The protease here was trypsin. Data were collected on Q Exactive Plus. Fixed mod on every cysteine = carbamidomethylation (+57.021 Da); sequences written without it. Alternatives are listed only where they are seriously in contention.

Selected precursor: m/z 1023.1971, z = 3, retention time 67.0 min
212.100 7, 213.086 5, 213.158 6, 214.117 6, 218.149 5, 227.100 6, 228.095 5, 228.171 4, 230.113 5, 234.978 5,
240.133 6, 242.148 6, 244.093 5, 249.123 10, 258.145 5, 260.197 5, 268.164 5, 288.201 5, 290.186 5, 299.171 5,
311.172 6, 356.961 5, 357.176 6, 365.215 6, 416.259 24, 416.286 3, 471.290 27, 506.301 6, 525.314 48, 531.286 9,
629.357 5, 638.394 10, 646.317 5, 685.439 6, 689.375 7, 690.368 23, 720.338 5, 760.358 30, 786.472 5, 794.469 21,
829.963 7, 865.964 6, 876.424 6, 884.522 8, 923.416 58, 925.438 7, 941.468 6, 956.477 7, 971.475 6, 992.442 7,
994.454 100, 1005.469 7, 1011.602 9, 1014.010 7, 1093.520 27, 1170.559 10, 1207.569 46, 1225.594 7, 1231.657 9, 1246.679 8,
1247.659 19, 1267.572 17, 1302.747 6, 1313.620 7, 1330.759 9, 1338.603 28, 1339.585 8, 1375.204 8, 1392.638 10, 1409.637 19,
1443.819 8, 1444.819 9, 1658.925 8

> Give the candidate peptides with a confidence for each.
VGYPVLVRPSYVLSGAAMNVAYNDDQLR (confident, 99%)

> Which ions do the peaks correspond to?
- internal-VL, 213.16
- internal-NV, 214.12
- internal-LSG-H2O, 240.13
- internal-QL, 242.15
- internal-DQ, 244.09
- internal-LSG, 258.15
- y2, 288.20
- internal-DQL, 357.18
- y3, 416.26
- y4, 531.29
- b6, 629.36
- y5, 646.32
- y6, 760.36
- b16^2+, 829.96
- b8, 884.52
- y7, 923.42
- y8, 994.45
- y9, 1093.52
- y21^2+, 1170.56
- y10, 1207.57
- b11, 1231.66
- a12, 1302.75
- b12, 1330.76
- y11, 1338.60
- y12-NH3, 1392.64
- y12, 1409.64
- b13, 1443.82
- b13 M+1, 1444.82
- b16, 1658.93

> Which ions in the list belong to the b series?
b6, b8, b11, b12, b13 and b16.